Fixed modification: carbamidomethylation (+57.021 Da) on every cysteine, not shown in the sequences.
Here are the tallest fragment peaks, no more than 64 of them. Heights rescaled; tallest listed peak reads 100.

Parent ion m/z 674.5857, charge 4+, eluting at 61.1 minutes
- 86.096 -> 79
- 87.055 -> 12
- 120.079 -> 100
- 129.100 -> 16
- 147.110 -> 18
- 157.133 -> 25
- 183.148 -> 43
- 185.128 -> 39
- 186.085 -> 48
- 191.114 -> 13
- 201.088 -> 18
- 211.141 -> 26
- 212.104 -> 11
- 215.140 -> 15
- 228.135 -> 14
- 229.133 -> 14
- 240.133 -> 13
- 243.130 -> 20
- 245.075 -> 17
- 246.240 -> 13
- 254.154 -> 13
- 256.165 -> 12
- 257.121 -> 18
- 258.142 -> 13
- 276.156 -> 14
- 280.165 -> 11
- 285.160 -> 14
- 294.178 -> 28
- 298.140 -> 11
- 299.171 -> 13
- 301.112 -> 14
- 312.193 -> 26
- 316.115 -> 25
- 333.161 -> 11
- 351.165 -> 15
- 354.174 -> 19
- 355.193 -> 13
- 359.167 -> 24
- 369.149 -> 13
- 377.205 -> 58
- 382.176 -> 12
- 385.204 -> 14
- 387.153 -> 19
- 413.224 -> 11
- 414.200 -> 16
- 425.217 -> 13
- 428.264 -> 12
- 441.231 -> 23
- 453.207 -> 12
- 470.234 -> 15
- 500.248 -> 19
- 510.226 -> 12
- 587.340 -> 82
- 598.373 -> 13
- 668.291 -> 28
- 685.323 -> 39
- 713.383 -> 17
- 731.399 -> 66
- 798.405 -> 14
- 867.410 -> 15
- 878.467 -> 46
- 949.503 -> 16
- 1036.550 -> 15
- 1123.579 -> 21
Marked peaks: 147.110 is y1, 276.156 is y2, 377.205 is y3, 587.340 is y5, 294.178 is y5 2+, 731.399 is y7, 878.467 is y8, 949.503 is y9, 1036.550 is y10, 1123.579 is y11, 185.128 is b2, 256.165 is b3, 385.204 is b4, 500.248 is b5, 685.323 is b7, 798.405 is b8, 129.100 is y1-H2O, 258.142 is y2-H2O, 285.160 is y5-H2O 2+, 713.383 is y7-H2O, 668.291 is b7-NH3, 867.410 is b9-H2O, 157.133 is a2, 183.148 is int(PI-CO), 186.085 is int(AN), 201.088 is int(AE), 211.141 is int(PI), 215.140 is int(IT), 228.135 is int(NL), 245.075 is int(ED), 257.121 is int(ANA), 299.171 is int(ANL), 301.112 is int(DAN), 312.193 is int(PIT), 316.115 is int(AED), 333.161 is int(NAF), 387.153 is int(AAED), 414.200 is int(DANL), 441.231 is int(PITE), 86.096 is imm(L/I), 87.055 is imm(N), 120.079 is imm(F)
Best hit: LAAEDANLSAGGVANAFSSAFGSPITEK [99%]
Matched intensity: 79%
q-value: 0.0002

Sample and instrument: The protein sample was treated with trypsin for digestion.